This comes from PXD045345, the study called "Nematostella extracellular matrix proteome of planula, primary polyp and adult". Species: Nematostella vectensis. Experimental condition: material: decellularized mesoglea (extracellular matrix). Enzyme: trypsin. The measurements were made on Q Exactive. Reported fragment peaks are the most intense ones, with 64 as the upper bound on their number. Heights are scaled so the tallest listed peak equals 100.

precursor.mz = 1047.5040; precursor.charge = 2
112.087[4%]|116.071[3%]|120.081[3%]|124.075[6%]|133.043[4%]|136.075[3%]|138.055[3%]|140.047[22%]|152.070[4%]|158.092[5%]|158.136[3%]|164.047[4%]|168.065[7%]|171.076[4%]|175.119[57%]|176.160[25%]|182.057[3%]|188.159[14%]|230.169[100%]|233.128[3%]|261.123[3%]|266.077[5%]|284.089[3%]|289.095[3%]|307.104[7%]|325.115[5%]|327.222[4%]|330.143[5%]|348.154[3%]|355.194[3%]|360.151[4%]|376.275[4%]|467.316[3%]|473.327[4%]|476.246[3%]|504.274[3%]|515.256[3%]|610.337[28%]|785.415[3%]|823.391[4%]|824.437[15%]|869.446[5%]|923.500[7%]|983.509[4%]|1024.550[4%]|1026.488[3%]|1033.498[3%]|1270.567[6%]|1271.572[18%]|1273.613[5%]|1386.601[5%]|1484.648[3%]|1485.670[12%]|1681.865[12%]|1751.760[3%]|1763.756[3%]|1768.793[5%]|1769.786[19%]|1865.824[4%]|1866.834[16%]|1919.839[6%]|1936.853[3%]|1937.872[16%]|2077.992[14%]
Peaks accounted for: imm(R-NH3) = 112.087, imm(C(cam)) = 133.043, imm(Y) = 136.075, y1-NH3 = 158.092, y1 = 175.119, tag ion = 230.169, b1 = 327.222, internal-PYS-H2O = 330.143, internal-PYS = 348.154, y3-NH3 = 360.151, a3 = 467.316, y4 = 476.246, b4 = 610.337, y7 = 823.391, b6 = 824.437, b7 = 923.500, b8 = 1024.550, y11 = 1270.567
Proposed peptide: [TMT6plex]-PPADVDVTSC[Carbamidomethyl]PYSVSDR (confidence 99%)
Modifications: a TMT 6/10/11-plex tag on the N-terminus and carbamidomethylation on C10 | Chemical formula: C86[13C]4H141N22[15N]O32S | Precursor mass error: -0.2 ppm | Intensity explained: 45% | Backbone bonds with an ion: 8 of 16 | Order taken from the database: P2-D4, V5-D6, S9-C10, P11-S13, V14-D16